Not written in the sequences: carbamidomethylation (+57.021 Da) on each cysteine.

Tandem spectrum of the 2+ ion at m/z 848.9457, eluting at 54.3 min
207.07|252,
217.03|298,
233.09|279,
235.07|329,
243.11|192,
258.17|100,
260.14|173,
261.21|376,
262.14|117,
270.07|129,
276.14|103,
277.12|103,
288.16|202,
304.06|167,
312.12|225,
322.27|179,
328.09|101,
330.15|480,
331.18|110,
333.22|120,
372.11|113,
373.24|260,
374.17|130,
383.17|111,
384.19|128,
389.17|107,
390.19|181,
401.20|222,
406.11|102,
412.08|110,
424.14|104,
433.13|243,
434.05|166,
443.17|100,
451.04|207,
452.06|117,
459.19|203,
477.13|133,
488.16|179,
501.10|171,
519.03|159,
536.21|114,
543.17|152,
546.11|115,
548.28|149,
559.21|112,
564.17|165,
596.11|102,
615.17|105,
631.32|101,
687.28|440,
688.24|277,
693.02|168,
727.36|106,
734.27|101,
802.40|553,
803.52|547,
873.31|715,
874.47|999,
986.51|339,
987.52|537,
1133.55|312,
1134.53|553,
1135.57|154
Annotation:
mz,ion
260.14,y2+ +LK
373.24,y3+ +L
488.16,y4+ +D
559.21,y5+ +A
687.28,y7+ +GA
802.40,y8+ +N[Deamidated]
873.31,y9+ +A
986.51,y10+ +I
1133.55,y11+ +F
235.07,b2+ +YA
451.04,b4+ +SE
564.17,b5+ +L
243.11,y2-NH3+
217.03,b2-H2O+
304.06,b3-H2O+
433.13,b4-H2O+
546.11,b5-H2O+
207.07,a2+
536.21,a5+
Matches:
  YASELFIAN[Deamidated]GAADLLK [very likely]
Modifications: deamidation on N9
Formula: C78H121N17O25
Precursor error: +2.9 ppm
Explained intensity: 36%
Bonds covered: 11 of 15
Protein's organism: Bacillus subtilis
Measured neutral mass: 1695.877 Da
Order taken from the database: Y1-A2, S3-E4, G10-A11, L15-K16

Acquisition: Sample from Bacillus subtilis subsp. subtilis NCIB 3610 = ATCC 6051 = DSM 10. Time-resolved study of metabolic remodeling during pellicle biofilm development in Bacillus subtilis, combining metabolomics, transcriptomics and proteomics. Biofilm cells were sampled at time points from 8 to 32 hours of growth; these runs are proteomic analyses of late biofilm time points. Sample details: strain: NCIB 3610; material: pellicle biofilm cells; time: 28 h. Digestion protease: trypsin. Precursor fragmentation: HCD. Fragment masses are of low resolution, good to about 0.5 m/z.